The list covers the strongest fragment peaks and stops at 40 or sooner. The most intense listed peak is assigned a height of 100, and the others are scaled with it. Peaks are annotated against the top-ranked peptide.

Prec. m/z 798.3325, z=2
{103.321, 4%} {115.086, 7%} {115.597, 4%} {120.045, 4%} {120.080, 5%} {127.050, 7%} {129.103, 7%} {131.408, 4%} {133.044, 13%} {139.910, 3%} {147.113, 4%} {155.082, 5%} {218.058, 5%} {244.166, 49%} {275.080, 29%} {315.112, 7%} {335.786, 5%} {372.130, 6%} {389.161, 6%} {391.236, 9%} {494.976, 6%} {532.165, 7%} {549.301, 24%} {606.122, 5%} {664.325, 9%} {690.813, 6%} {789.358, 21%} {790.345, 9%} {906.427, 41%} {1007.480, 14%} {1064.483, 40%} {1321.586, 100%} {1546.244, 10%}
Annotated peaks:
147.113 y1 +K
244.166 y2 +P
391.236 y3 +F
549.301 y5 +GT
664.325 y6 +D
906.427 y9 +GAN
1007.480 y10 +T
1064.483 y11 +G
1321.586 y13 +PC[+57.0215]
218.058 b2 +C[+57.0215]G
275.080 b3 +G
372.130 b4 +P
532.165 b5 +C[+57.0215]
129.103 y1-H2O
133.044 a1
155.082 int(GP)
315.112 int(GPC[+57.0215])
120.080 Imm-F
Top hit: C[+57.0215]GGPC[+57.0215]GTGANDGTFPK
Chance of being right: 0.99
PTMs: carbamidomethylation on C1 and carbamidomethylation on C5; Molecular formula: C64H98N20O24S2; Precursor mass error: +0.0 ppm; Intensity explained: 79%; Backbone bonds with an ion: 11 of 15; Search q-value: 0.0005; Source protein: GH14048p (anon-WO0140519.212, Q9VE97); Residues: 475-490; Measured neutral mass: 1594.650 Da; Stretches of unproven order: C1-G2, G8-N10, G12-T13

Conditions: The specimen is from Drosophila melanogaster. Sample conditions: strain: w1118; material: sperm from seminal vesicles; time: 7 days old; medium: cornmeal medium. Digestion of the proteins employed trypsin. The experiment used Q Exactive as its mass spectrometer.